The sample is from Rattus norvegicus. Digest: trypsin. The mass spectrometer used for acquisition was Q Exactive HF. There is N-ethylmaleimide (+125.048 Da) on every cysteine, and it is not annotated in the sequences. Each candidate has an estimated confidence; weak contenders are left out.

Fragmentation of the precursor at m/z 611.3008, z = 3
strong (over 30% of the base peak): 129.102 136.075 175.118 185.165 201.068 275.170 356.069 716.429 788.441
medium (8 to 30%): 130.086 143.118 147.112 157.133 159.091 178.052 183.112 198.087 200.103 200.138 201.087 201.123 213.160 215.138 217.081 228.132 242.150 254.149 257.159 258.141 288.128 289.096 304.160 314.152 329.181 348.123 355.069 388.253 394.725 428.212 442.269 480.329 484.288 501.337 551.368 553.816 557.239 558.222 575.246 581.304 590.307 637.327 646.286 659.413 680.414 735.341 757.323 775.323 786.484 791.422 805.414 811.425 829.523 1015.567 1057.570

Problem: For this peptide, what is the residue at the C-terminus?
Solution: Residue: lysine (K).

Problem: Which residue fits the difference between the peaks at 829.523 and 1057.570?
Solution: The spacing comes out at 228.047. That corresponds to cysteine (C) with N-ethylmaleimide, residue mass 228.057.

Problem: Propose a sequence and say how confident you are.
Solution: QVAEM[Oxidation]AECIGSALIQK
Probability: 99%

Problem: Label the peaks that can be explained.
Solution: y1-H2O at 129.102; y1-NH3 at 130.086; y1 at 147.112; a2 at 200.138; b2 at 228.132; y2-H2O at 257.159; y2-NH3 at 258.141; y2 at 275.170; internal-IGSA at 329.181; internal-AEM[Oxidation] at 348.123; y3 at 388.253; b4 at 428.212; y4 at 501.337; b5-H2O at 557.239; b5-NH3 at 558.222; b5 at 575.246; b6 at 646.286; y6 at 659.413; y7 at 716.429; b7-H2O at 757.323; b7 at 775.323; y8 at 829.523; y9 at 1057.570